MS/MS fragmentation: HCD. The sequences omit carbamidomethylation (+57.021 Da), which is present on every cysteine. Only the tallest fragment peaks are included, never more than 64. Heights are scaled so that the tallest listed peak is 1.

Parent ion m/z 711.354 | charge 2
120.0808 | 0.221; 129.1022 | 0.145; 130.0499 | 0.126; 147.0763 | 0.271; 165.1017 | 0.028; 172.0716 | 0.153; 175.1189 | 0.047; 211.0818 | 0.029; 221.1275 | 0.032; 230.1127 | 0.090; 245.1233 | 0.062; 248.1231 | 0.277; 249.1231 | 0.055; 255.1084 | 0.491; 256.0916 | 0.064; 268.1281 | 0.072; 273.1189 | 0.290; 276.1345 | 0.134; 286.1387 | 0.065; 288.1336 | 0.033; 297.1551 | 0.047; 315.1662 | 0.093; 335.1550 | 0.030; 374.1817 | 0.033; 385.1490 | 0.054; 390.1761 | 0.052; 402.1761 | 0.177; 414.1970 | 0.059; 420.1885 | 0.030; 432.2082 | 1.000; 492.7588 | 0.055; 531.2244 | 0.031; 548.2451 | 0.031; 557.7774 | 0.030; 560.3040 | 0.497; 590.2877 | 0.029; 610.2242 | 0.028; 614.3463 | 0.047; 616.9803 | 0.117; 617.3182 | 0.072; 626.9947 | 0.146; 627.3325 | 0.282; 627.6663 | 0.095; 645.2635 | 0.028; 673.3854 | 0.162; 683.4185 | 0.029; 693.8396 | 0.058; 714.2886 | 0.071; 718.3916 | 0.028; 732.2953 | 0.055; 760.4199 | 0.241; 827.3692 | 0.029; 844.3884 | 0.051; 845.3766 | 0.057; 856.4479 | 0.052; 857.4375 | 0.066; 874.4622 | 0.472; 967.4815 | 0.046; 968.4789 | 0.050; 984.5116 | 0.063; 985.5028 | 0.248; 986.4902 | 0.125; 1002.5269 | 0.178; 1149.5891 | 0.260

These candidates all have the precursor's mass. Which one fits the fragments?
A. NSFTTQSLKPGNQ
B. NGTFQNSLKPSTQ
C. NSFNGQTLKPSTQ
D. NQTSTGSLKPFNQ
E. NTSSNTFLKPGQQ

B, peptide NGTFQNSLKPSTQ. The b and y ions that match come to 1 for A, 14 for B, 6 for C, 1 for D and 2 for E.

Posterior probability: 99%
Matched peaks: 432.2082 -> y4; 560.3040 -> y5; 255.1084 -> b3-H2O; 874.4622 -> y8; 273.1189 -> b3; 248.1231 -> y2; 147.0763 -> y1; 1149.5891 -> y10; 985.5028 -> y9-NH3; 760.4199 -> y7; 120.0808 -> imm. F; 1002.5269 -> y9; 402.1761 -> b4-H2O; 673.3854 -> y6; 172.0716 -> b2; 276.1345 -> int(FQ); 130.0499 -> y1-NH3; 315.1662 -> int(NSL); 230.1127 -> y2-H2O; 268.1281 -> int(PST-H2O); 857.4375 -> y8-NH3; 286.1387 -> int(PST); 256.0916 -> b3-NH3; 984.5116 -> y9-H2O; 245.1233 -> a3; 414.1970 -> y4-H2O; 845.3766 -> b8-NH3; 732.2953 -> b7-NH3; 492.7588 -> y9-H2O(2+); 249.1231 -> int(TF); 856.4479 -> y8-H2O; 390.1761 -> int(FQN); 844.3884 -> b8-H2O; 297.1551 -> int(NSL-H2O); 221.1275 -> int(TF-CO); 531.2244 -> b5-NH3; 548.2451 -> b5; 420.1885 -> b4; 335.1550 -> y3; 645.2635 -> b6-NH3